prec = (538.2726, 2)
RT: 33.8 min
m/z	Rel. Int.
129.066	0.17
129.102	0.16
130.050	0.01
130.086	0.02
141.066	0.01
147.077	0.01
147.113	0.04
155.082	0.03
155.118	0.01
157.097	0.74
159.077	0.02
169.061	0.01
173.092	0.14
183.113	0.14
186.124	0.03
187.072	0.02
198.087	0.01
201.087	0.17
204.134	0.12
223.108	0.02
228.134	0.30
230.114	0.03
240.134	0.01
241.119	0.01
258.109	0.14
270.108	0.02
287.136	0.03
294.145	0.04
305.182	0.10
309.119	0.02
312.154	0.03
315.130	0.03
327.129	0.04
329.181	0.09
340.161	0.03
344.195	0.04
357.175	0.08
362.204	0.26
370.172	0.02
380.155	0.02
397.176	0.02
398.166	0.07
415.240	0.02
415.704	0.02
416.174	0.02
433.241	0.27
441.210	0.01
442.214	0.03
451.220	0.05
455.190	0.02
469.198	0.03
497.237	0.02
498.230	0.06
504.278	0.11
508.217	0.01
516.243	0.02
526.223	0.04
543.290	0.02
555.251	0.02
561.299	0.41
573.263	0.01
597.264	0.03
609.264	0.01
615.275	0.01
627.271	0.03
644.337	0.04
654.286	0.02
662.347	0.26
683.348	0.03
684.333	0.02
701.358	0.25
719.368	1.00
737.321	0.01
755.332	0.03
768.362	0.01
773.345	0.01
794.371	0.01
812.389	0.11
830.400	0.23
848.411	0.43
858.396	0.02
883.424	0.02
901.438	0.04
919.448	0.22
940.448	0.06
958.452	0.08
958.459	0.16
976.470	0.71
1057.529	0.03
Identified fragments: 147.113: y1+ +K, 204.134: y2+ +G, 305.182: y3+ +T, 362.204: y4+ +G, 433.241: y5+ +A, 504.278: y6+ +A, 561.299: y7+ +G, 662.347: y8+ +T, 719.368: y9+ +G, 848.411: y10+ +E, 919.448: y11+ +A, 976.470: y12+ +G, 157.097: b2+ +VG, 228.134: b3+ +A, 357.175: b4+ +E, 130.086: y1-NH3+, 186.124: y2-H2O+, 344.195: y4-H2O+, 543.290: y7-H2O+, 644.337: y8-H2O+, 701.358: y9-H2O+, 830.400: y10-H2O+, 415.704: y10-H2O++, 901.438: y11-H2O+, 451.220: y11-H2O++, 958.459: y12-H2O+, 497.237: b6-H2O+, 129.102: a2+, 329.181: a4+, 129.066: internal GA, 141.066: internal GT-H2O, 159.077: internal GT, 169.061: internal EG-H2O, 173.092: internal AE-CO, 187.072: internal EG, 201.087: internal AE, 230.114: internal TGA, 258.109: internal GAE, 287.136: internal GTGA, 315.130: internal GAEG
Rank 1: VGAEGTGAAGTGK (99%)
Modified residues: none
Formula: C43H74N14O18
Theoretical neutral mass: 1074.5306 Da
Mass error: +0.1 ppm
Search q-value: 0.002
Observed mass: 1074.531 Da

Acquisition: Species of origin: Kingella kingae PYKK081. Sample details: strain: KK03; genotype: wild type; material: purified type IV pili; medium: chocolate agar. Protein digestion was performed with trypsin. The spectra were recorded on Orbitrap Exploris 480.